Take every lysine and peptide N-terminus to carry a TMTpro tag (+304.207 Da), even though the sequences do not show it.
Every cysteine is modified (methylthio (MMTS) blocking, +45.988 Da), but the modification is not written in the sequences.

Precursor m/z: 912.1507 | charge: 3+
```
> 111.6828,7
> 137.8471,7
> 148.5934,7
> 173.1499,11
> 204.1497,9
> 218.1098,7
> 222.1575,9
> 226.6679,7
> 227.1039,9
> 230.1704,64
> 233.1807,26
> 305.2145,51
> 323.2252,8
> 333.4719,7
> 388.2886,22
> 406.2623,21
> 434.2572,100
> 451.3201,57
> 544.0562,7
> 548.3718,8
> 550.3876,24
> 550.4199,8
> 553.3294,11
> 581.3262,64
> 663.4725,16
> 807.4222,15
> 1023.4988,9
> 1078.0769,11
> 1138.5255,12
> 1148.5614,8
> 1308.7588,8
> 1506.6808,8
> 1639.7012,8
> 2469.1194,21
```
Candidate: EFPETDDEEENKLVK
Match probability: 99%
Formula: C102[13C]21H195N21[15N]6O41 | Calculated mass: 2733.4530 Da | Error: -8.3 ppm | Bond coverage: 9 of 14 | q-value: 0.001 | Protein match: Septin-7 (SEPTIN7, Q16181) | Protein's organism: Homo sapiens | Observed mass: 2733.430 Da | Order not shown by the fragments: P3-E4, T5-D6, E8-N11
Peak assignments:
227.1039	int PE
305.2145	intact tag
406.2623	a1
434.2572	b1
451.3201	y1
550.3876	y2
553.3294	a2
581.3262	b2
663.4725	y3
807.4222	b4
1023.4988	b6
1138.5255	b7
1639.7012	b11

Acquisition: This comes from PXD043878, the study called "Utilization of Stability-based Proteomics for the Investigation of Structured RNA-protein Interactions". Species sampled: Homo sapiens. Recorded for this sample: strain: LNCaP; material: nuclear lysate. Cleaved with trypsin. Instrument used: Orbitrap Exploris 480. Fragmentation used: HCD.